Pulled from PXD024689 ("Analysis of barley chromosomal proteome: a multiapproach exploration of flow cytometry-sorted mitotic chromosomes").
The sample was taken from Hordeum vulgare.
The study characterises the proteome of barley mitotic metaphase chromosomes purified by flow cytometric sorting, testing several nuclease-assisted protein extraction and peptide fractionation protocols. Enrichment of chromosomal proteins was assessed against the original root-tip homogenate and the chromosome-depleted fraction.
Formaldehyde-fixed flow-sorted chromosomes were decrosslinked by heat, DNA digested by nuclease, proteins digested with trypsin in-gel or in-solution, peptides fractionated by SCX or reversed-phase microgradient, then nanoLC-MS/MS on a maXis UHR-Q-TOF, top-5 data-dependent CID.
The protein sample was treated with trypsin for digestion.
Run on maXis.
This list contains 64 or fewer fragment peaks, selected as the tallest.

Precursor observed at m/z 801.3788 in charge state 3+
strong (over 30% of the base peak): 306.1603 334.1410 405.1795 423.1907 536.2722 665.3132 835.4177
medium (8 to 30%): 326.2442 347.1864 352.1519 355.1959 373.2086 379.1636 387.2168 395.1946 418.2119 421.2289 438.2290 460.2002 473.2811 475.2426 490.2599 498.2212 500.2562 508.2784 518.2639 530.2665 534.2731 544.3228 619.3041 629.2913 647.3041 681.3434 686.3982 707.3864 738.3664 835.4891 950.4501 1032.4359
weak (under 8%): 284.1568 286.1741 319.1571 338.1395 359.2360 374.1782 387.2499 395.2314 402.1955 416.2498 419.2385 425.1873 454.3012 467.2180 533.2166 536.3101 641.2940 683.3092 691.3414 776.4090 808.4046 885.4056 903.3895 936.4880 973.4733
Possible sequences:
- YSTALEGYYEKFDPGFIDMR	0.99
Modifications: none; Calculated monoisotopic mass: 2401.0936 Da; Error: +8.7 ppm; Share of listed intensity explained: 55%; Backbone bonds with an ion: 11 of 19; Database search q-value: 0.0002; From protein: V-type proton ATPase catalytic subunit A (Q40002); Position in protein: 417-436; Taxon: Hordeum vulgare
Explained peaks: 835.42 [y7]; 306.16 [y2]; 536.27 [b5]; 423.19 [b4]; 334.14 [b3-H2O]; 405.18 [b4-H2O]; 665.31 [b6]; 508.28 [a5]; 418.21 [y7 2+]; 373.21 [int(STAL)]; 738.37 [y6]; 950.45 [y8]; 352.15 [b3]; 395.19 [a4]; 647.30 [b6-H2O]; 534.27 [y4]; 681.34 [y5]; 518.26 [b5-H2O]; 530.27 [int(PGFID)]; 467.22 [y8-NH3 2+]; 885.41 [b8]